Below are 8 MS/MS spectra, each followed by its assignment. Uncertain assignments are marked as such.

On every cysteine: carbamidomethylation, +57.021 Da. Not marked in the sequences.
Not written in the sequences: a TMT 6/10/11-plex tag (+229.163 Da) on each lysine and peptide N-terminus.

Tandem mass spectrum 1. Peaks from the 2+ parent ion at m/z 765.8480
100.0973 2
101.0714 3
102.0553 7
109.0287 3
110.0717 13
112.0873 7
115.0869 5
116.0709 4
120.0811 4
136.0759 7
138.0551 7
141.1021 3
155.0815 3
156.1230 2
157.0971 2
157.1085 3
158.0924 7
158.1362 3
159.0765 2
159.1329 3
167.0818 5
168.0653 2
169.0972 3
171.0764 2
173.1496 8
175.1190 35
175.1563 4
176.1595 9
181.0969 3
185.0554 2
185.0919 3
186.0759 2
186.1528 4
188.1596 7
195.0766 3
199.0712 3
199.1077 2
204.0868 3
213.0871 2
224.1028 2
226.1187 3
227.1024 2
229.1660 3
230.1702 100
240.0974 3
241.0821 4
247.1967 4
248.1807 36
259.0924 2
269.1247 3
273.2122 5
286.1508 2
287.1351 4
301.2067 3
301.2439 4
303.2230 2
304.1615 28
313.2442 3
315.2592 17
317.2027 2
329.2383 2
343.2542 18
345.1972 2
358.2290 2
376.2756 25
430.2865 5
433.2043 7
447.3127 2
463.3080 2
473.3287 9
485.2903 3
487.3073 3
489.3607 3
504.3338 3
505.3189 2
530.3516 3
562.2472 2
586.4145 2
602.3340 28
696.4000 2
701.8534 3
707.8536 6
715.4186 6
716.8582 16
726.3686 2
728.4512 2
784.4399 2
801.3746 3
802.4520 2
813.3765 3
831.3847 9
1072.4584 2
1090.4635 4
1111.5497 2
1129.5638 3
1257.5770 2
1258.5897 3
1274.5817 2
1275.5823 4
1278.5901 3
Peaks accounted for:
102.0553 Imm-E
112.0873 Imm-R-NH3
157.1085 y1-H2O
158.0924 y1-NH3
175.1190 y1
230.1702 whole tag
286.1508 y2-H2O
287.1351 y2-NH3
304.1615 y2
315.2592 a1
343.2542 b1
430.2865 b2
433.2043 y3
487.3073 b3
562.2472 y4
602.3340 b4
715.4186 b5
716.8582 precursor-H3PO4^2+
784.4399 b6-H2O
802.4520 b6
831.3847 y7-H3PO4
1090.4635 y10-H3PO4
1129.5638 b9-H3PO4
1258.5897 b10-H3PO4
Proposed peptide: ISGDLSS[Phospho]EEER
Conf.: favoured
Other contenders: ISGDLS[Phospho]SEEER (outside chance)
The doubt is over which residue is modified.
Protein: Bromodomain and WD repeat-containing protein 1 (BRWD1, Q9NSI6); Residues: 413-423

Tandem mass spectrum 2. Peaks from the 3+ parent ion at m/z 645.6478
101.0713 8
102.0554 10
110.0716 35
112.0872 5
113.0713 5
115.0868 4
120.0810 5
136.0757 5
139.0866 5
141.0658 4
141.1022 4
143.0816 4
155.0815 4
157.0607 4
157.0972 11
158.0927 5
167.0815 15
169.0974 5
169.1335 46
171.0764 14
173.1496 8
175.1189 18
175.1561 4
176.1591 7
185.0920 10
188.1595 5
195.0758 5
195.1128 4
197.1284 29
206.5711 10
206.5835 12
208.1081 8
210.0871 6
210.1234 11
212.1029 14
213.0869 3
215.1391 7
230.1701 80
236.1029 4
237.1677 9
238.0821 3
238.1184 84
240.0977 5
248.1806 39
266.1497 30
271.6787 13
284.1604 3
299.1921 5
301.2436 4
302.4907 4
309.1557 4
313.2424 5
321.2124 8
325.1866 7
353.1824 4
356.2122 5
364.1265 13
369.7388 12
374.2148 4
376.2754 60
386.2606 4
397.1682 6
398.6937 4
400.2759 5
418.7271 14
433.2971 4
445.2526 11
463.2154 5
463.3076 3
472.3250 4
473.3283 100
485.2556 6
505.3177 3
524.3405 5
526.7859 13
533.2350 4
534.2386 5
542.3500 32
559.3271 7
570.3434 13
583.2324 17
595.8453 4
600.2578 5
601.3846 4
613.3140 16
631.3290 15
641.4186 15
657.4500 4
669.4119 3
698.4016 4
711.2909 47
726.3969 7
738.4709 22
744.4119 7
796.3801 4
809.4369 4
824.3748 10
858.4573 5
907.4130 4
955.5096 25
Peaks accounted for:
101.0713 Imm-Q
102.0554 Imm-E
230.1701 whole tag
237.1677 y2^2+
266.1497 SPV-H2O internal
271.6787 y3-H3PO4^2+
284.1604 SPV internal
321.2124 y4-H3PO4^2+
356.2122 b2-H3PO4
364.1265 PVS[Phospho] internal
369.7388 y5-H3PO4^2+
376.2754 y1
397.1682 b1
418.7271 y5^2+
473.3283 y2
485.2556 b3-H3PO4
542.3500 y3-H3PO4
583.2324 b3
613.3140 b4-H3PO4
641.4186 y4-H3PO4
711.2909 b4
726.3969 b5-H3PO4
738.4709 y5-H3PO4
796.3801 a5
824.3748 b5
907.4130 b6-H2O
Proposed peptide: S[Phospho]GEQITSSPVS[Phospho]PK
Conf.: secure
Other contenders: n/a
Molecular formula: C71[13C]8H135N17[15N]2O32P2; Backbone bonds with an ion: 7 of 12; Protein: Inositol hexakisphosphate and diphosphoinositol-pentakisphosphate kinase 2 (PPIP5K2, O43314); Residues: 1006-1018

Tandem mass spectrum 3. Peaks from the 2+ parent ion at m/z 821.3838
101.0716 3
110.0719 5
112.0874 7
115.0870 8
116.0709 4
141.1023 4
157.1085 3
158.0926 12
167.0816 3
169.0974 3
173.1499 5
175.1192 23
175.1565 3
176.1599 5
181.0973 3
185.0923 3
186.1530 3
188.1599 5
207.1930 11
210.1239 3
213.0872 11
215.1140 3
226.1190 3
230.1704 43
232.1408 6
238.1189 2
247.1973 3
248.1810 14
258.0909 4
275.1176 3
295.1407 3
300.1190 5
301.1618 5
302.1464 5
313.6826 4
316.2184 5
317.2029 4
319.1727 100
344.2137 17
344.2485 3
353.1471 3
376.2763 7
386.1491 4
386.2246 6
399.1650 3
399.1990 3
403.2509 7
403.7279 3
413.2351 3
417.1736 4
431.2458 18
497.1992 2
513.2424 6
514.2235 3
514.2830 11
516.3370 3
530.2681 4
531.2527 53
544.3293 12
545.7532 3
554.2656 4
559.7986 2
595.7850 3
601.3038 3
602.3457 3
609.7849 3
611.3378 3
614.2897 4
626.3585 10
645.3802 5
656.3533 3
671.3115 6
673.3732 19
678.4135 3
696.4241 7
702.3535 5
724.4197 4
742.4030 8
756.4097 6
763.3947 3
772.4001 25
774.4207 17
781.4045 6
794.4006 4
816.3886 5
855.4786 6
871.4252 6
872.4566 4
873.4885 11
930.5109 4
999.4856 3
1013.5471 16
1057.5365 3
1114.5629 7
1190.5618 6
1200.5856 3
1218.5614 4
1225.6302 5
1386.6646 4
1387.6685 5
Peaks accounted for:
112.0874 Imm-R-NH3
157.1085 y1-H2O
158.0926 y1-NH3
175.1192 y1
185.0923 PD-CO internal
213.0872 PD internal
215.1140 y2-NH3
230.1704 whole tag
232.1408 y2
300.1190 PDS internal
301.1618 y3-H2O
302.1464 y3-NH3
316.2184 a1
319.1727 y3
344.2137 b1
403.2509 a2
413.2351 b2-H2O
417.1736 y4-NH3
431.2458 b2
513.2424 y5-H2O
514.2235 y5-NH3
516.3370 a3
531.2527 y5
544.3293 b3
614.2897 y6-H3PO4
645.3802 a4
671.3115 y7-H3PO4
673.3732 b4
756.4097 b5-H2O
772.4001 precursor-H3PO4^2+
774.4207 b5
855.4786 b6-H2O
871.4252 y9-H3PO4
873.4885 b6
930.5109 b7
1013.5471 b8-H3PO4
1190.5618 b9-H2O
1200.5856 y12-H3PO4
1225.6302 b10-H3PO4
Proposed peptide: NSLETVGT[Phospho]PDSGR
Conf.: secure
Other contenders: n/a
Molecular formula: C61[13C]4H110N18[15N]O28P; Backbone bonds with an ion: 11 of 12; Protein: Synaptotagmin-7 (SYT7, O43581); Residues: 51-63

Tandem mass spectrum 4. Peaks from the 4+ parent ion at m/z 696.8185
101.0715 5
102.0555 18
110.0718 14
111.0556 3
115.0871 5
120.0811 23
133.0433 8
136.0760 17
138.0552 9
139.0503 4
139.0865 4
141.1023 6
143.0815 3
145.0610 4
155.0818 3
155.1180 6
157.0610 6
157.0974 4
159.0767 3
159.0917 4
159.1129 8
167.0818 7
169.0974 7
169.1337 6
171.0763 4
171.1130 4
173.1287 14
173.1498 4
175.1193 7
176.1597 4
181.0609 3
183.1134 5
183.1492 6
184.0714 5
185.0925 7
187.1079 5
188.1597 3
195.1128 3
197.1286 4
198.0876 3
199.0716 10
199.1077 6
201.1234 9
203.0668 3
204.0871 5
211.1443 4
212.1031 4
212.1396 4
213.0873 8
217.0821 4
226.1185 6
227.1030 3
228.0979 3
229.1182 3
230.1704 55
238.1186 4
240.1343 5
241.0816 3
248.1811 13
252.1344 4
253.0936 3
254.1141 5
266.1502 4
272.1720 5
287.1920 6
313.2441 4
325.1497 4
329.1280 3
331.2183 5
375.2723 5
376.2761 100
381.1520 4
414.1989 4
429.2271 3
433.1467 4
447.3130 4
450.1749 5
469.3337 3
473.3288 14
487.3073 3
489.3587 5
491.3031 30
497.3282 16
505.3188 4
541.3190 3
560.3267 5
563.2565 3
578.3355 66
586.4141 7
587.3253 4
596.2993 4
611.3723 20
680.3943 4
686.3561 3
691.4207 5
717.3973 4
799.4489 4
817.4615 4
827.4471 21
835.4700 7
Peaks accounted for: -
Proposed peptide: no reliable match

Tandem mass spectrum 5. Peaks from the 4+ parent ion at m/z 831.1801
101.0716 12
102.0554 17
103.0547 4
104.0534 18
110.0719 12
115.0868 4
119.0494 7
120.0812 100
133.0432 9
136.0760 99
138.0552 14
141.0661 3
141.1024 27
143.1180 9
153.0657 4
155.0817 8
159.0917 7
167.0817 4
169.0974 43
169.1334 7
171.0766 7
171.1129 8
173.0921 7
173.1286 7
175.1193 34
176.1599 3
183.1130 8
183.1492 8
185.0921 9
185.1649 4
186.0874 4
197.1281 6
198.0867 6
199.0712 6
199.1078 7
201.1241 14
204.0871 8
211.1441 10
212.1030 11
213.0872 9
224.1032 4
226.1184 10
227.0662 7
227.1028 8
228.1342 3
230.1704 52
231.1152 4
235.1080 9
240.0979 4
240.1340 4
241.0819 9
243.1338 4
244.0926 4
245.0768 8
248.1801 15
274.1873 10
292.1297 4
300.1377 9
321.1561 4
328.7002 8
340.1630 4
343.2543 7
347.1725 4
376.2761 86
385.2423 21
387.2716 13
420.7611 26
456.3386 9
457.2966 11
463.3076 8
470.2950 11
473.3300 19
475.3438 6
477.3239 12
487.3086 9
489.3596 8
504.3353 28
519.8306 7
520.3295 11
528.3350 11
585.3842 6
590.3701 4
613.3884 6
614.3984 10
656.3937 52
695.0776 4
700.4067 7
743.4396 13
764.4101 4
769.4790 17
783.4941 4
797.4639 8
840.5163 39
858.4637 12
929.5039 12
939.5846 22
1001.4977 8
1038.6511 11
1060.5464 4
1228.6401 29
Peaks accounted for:
101.0716 Imm-Q
102.0554 Imm-E
104.0534 Imm-M
133.0432 Imm-C(cam)
136.0760 Imm-Y
175.1193 y1
186.0874 AGG internal
230.1704 whole tag
274.1873 y2
292.1297 GAY internal
300.1377 PAM internal
387.2716 y3
457.2966 b2
528.3350 b3
614.3984 y5
656.3937 b4
743.4396 y6
769.4790 b5
840.5163 b6
858.4637 y7
929.5039 y8
939.5846 b7
1038.6511 b8
1060.5464 y9
1228.6401 y11
Proposed peptide: NIAQIAVVMGSCTAGGAYVPAMADENIIVR picked at isotope +1
Conf.: secure
Other contenders: n/a
Molecular formula: C140[13C]4H239N38[15N]O44S3; Backbone bonds with an ion: 16 of 29; Protein: Methylcrotonoyl-CoA carboxylase beta chain, mitochondrial (MCCC2, Q9HCC0); Residues: 205-234

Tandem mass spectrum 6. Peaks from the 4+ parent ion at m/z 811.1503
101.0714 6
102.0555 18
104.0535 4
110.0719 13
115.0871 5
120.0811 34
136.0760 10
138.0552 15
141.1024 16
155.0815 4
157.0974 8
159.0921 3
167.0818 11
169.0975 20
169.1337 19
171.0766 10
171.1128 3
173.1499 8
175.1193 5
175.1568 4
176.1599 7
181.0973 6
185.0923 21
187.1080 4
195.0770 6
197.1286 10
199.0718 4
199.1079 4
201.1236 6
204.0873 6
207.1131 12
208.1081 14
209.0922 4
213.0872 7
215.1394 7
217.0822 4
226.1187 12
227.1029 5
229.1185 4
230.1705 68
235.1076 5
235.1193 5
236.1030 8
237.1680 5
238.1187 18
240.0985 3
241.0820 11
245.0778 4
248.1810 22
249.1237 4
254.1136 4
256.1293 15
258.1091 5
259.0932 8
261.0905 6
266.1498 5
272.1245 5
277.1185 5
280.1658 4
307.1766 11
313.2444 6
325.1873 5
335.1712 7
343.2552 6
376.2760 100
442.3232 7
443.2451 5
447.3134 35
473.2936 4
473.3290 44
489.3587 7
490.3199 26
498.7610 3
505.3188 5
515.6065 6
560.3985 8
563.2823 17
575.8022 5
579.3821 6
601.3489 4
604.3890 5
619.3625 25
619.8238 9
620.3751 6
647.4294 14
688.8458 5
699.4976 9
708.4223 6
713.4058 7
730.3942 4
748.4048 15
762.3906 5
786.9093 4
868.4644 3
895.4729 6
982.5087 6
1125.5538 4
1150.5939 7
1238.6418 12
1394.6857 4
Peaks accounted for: -
Proposed peptide: not identified

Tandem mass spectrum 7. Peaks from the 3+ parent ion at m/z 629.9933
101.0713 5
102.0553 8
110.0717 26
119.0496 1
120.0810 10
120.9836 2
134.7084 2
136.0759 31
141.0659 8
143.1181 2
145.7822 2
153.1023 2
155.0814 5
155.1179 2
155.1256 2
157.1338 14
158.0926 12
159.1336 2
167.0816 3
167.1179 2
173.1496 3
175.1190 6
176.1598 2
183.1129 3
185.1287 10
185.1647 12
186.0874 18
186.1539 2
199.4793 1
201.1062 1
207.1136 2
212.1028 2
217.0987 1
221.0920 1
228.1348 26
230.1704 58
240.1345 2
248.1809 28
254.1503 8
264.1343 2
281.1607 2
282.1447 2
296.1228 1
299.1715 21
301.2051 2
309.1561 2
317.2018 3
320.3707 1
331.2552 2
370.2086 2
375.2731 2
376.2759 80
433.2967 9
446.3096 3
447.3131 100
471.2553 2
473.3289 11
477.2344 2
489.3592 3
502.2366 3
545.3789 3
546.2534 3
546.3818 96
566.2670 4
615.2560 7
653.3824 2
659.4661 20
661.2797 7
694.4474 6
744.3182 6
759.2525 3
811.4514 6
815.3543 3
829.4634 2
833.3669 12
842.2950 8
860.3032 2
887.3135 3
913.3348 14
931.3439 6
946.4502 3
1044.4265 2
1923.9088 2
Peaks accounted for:
157.1338 AL-CO internal
158.0926 NA-CO internal
185.1287 AL internal
186.0874 NA internal
228.1348 LN internal
230.1704 whole tag
299.1715 ALN internal
317.2018 b1
370.2086 ALNA internal
376.2759 y1
447.3131 y2
471.2553 y11^3+
477.2344 b2
546.2534 b3-H3PO4
546.3818 y3
659.4661 y4
661.2797 b4-H3PO4
759.2525 b4
833.3669 b6-H3PO4
842.2950 b5-H2O
860.3032 b5
913.3348 b6-H2O
931.3439 b6
946.4502 b7-H3PO4
1044.4265 b7
Proposed peptide: SCS[Phospho]DTALNAIVAK
Conf.: secure
Other contenders: n/a
Molecular formula: C71[13C]8H137N18[15N]2O28PS; Backbone bonds with an ion: 10 of 12; Protein: Cerebellar degeneration-related protein 2-like (CDR2L, Q86X02); Residues: 316-328

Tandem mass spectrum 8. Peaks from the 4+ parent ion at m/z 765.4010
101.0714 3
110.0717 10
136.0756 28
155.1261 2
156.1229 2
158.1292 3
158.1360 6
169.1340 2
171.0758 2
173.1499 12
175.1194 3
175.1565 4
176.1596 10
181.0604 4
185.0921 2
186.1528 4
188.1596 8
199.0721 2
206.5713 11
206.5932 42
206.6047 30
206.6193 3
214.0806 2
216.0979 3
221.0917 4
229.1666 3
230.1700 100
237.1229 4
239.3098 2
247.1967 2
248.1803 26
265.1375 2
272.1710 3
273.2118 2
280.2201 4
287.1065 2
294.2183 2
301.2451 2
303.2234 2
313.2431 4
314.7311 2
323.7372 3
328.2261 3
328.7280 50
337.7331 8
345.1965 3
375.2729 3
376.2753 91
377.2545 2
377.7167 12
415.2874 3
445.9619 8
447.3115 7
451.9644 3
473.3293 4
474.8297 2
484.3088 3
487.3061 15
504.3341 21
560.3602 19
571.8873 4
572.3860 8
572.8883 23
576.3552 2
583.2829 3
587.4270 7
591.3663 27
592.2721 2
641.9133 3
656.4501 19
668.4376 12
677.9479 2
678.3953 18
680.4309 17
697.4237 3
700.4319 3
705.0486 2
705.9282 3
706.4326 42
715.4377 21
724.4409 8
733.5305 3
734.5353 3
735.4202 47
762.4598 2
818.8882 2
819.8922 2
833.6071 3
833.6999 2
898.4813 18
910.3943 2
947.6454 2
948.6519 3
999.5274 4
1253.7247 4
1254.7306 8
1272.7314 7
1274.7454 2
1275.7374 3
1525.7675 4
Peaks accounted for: -
Proposed peptide: no confident match

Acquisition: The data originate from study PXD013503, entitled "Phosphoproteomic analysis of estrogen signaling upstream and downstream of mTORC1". Origin (species): Homo sapiens. The instrument used was Q Exactive.